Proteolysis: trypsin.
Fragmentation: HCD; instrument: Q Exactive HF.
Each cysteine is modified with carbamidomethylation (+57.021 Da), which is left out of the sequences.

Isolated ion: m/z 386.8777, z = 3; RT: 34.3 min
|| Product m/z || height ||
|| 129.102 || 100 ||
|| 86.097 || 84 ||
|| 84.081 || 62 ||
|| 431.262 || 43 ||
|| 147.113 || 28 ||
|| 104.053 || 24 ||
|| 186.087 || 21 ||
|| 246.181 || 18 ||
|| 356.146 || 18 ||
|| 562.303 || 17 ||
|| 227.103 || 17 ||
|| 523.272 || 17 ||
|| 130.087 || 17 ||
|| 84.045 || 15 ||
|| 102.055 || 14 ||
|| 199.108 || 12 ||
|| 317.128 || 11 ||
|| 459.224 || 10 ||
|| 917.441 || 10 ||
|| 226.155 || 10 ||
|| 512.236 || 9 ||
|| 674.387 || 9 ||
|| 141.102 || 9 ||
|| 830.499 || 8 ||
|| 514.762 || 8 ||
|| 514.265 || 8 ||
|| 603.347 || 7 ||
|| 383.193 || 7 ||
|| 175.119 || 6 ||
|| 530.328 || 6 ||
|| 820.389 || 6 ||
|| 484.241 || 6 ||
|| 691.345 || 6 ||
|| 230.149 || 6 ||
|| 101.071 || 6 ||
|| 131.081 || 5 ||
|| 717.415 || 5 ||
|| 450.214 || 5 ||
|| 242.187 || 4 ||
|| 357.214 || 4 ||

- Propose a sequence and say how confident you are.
  IKPEEMGQVK
Chance of being right: 99%

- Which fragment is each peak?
  84.05,imm. E-H2O
84.08,imm. K-NH3
86.10,imm. L/I
101.07,imm. Q
102.06,imm. E
104.05,imm. M
129.10,y_1-H2O
130.09,y_1-NH3
147.11,y_1
186.09,int(GQ)
199.11,int(PE-CO)
226.16,int(KP)
227.10,int(PE)
242.19,b_2
246.18,y_2
317.13,int(MGQ)
356.15,int(PEE)
357.21,y_3-NH3
431.26,y_4
450.21,y_8-H2O 2+
459.22,y_8 2+
484.24,int(KPEE)
514.27,y_9-H2O 2+
514.76,y_9-NH3 2+
523.27,y_9 2+
562.30,y_5
691.35,y_6
820.39,y_7
917.44,y_8

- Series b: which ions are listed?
  b2.